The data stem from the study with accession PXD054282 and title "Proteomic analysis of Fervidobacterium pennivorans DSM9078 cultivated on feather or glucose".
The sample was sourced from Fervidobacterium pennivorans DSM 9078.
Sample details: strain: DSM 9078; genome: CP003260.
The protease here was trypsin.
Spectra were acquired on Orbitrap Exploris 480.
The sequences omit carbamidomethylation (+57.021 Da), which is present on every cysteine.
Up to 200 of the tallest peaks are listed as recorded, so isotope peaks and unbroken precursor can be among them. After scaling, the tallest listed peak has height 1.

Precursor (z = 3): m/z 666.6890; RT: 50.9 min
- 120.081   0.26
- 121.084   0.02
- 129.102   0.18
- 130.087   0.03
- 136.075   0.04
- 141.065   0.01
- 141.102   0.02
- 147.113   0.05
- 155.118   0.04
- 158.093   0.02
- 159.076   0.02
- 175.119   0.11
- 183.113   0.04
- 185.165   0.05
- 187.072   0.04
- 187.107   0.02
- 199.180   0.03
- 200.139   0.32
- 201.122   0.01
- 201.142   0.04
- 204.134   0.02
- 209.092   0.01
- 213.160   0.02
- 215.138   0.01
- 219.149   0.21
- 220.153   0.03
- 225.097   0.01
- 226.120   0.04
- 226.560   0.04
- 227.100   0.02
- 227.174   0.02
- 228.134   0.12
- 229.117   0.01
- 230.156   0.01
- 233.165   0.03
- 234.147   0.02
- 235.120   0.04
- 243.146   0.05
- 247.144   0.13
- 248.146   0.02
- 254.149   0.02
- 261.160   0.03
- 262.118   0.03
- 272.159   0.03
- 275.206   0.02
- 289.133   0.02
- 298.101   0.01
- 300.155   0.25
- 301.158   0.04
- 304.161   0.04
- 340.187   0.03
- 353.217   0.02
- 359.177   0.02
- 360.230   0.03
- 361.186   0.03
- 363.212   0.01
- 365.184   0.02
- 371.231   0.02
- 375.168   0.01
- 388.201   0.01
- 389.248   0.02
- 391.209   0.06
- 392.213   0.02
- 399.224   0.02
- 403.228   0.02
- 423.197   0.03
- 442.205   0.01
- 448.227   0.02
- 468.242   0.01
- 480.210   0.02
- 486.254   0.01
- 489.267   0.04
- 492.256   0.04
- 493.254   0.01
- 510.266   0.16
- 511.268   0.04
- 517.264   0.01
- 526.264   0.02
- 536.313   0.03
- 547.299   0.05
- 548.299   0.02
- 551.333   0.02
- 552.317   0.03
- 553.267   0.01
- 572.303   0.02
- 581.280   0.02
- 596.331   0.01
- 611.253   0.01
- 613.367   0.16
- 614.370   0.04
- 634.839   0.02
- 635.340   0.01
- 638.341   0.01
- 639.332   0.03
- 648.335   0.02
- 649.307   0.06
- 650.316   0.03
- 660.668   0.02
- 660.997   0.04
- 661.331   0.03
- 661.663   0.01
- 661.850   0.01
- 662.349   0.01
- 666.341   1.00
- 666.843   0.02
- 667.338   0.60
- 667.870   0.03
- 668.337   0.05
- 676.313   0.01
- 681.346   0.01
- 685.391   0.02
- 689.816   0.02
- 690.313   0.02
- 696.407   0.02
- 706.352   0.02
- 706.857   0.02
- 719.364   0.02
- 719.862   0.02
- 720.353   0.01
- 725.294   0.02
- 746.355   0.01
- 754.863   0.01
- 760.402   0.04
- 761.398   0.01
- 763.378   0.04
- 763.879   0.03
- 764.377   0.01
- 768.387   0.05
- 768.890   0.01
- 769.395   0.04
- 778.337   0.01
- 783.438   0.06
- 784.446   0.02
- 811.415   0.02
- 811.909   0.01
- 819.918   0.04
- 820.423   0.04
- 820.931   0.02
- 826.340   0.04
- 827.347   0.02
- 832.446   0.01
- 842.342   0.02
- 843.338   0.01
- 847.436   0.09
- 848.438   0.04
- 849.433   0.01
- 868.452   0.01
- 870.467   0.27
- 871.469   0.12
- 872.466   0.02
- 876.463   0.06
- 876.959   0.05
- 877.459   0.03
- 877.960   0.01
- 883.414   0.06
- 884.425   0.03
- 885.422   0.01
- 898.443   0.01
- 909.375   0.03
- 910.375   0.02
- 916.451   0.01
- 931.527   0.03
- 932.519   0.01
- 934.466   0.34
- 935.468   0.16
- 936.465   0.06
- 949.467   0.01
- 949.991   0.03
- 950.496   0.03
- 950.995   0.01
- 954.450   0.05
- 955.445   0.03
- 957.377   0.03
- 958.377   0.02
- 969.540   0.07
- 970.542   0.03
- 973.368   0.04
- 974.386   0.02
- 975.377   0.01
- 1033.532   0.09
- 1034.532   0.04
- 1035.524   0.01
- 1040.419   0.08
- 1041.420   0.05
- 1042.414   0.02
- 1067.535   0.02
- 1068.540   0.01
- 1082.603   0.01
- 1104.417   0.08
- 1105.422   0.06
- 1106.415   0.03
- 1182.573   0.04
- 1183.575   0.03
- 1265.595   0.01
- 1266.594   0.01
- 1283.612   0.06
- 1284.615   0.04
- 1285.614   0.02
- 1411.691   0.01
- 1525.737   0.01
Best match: VFLLNKTDLADSEYNKK [near certain, 99%]
Precursor mass error: -0.9 ppm
Protein: Ribosome biogenesis GTPase A (Ferpe_1041, H9UCA5)
Location: 60-76
Observed mass: 1997.045 Da
Order taken from the database: none
Fragment annotation: y1 = 147.113, y2 = 275.206, y3 = 389.248, y4 = 552.317, y5 = 681.346, y6 = 768.387, y7 = 883.414, y7^2 = 442.205, y8 = 954.450, y9 = 1067.535, y10 = 1182.573, y11 = 1283.612, y12 = 1411.691, y12^2 = 706.352, y13 = 1525.737, y13^2 = 763.378, y14^2 = 819.918, y15^2 = 876.463, y16^2 = 949.991, b2 = 247.144, b3 = 360.230, b8 = 931.527, y1-18 = 129.102, y1-17 = 130.087, y11-18 = 1265.595, y11-17 = 1266.594, y13-17^2 = 754.863, y14-17^2 = 811.415, a2 = 219.149, imm(F) = 120.081, imm(Y) = 136.075, imm(F) 13C = 121.084, a2 13C = 220.153, b2 13C = 248.146, y12^2 13C = 706.857, y13^2 13C = 763.879, y13^2 13C2 = 764.377, y6 13C = 769.395, y14-17^2 13C = 811.909, y14^2 13C = 820.423, y14^2 13C2 = 820.931, y15^2 13C = 876.959, y15^2 13C2 = 877.459, y15^2 13C3 = 877.960, y7 13C = 884.425, y7 13C2 = 885.422, y16^2 13C = 950.496, y16^2 13C2 = 950.995, y8 13C = 955.445, y9 13C = 1068.540, y10 13C = 1183.575, y11 13C = 1284.615, y11 13C2 = 1285.614
Likely interfering peptide: ADLVSSM[+15.9949]PLVER/2 at m/z 666.84, with y1 = 175.119, b2 = 187.072, b3 = 300.155, y2 = 304.161, b4 = 399.224, y3 = 403.228, b5 = 486.254, y5 = 613.367, y6 = 760.402, y7 = 847.436, y8 = 934.466, y9 = 1033.532